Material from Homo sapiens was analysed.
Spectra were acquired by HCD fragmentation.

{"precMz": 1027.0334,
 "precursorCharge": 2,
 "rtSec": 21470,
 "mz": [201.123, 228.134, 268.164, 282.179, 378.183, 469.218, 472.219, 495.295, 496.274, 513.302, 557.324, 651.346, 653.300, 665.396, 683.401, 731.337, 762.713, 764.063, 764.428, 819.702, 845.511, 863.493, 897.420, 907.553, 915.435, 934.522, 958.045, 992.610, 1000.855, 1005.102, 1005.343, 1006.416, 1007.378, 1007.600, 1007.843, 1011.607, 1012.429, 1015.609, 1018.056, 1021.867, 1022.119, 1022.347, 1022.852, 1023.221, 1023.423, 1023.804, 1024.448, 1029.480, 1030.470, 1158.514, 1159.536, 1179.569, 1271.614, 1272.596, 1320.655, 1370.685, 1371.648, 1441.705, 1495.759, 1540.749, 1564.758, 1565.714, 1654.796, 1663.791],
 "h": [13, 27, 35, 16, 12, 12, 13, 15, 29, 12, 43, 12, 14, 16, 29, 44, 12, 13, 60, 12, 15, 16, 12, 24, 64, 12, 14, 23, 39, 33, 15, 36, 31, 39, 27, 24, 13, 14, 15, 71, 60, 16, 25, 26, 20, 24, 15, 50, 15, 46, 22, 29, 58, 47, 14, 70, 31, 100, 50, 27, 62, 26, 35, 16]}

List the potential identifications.
VSVLNVAVLENPSPFHSPF [0.99]

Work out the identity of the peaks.
y6 (731.34) | y8 (915.44) | y9 (1029.48) | y10 (1158.51) | y11 (1271.61) | y12 (1370.69) | y13 (1441.71) | y14 (1540.75) | y15 (1654.80) | b5 (513.30) | b7 (683.40) | y4-H2O (469.22) | y8-H2O (897.42) | b3-H2O (268.16) | b5-H2O (495.30) | b5-NH3 (496.27) | b7-H2O (665.40) | p-H2O(2+) (1018.06) | internal PSPFHS (653.30)

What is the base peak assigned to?
Assignment for m/z 1441.705: y13, i.e. the last 13 residues (AVLENPSPFHSPF), charge 1+.

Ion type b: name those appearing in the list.
b5 and b7.